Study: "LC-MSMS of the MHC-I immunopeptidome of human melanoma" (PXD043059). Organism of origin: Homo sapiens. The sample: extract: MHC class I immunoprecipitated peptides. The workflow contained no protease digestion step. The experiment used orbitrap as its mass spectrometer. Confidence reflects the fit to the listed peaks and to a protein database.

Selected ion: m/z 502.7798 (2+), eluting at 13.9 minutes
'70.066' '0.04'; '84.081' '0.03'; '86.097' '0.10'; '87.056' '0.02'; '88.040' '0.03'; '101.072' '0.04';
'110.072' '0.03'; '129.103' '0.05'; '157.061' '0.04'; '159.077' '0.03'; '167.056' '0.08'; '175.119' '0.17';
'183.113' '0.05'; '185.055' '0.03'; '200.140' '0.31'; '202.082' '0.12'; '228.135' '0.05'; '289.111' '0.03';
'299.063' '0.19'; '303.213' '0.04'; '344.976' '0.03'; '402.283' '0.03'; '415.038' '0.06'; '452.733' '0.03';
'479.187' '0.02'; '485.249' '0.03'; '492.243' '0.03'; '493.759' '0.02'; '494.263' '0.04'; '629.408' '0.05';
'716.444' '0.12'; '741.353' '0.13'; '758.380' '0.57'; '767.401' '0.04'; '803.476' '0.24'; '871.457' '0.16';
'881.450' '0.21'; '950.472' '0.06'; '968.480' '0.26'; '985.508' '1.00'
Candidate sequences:
#1 SNSSQVVKR (0.99)
Molecular formula: C40H73N15O15
Calculated monoisotopic mass: 1003.5411 Da
Mass error: +4.0 ppm
Bond coverage: 6 of 8
Protein: Aldehyde dehydrogenase family 3 member B1 (ALDH3B1, P43353)
Position in protein: 368-376
Protein's organism: Homo sapiens
Precursor neutral mass: 1003.545 Da
Order taken from the database: S1-N2, Q5-V6
Matched peaks: 175.119 is y1, 303.213 is y2, 402.283 is y3, 629.408 is y5, 716.444 is y6, 803.476 is y7, 202.082 is b2, 289.111 is b3, 185.055 is b2-NH3, 494.263 is prec-NH3²⁺, 84.081 is imm(K-NH3), 87.056 is imm(N), 101.072 is imm(Q)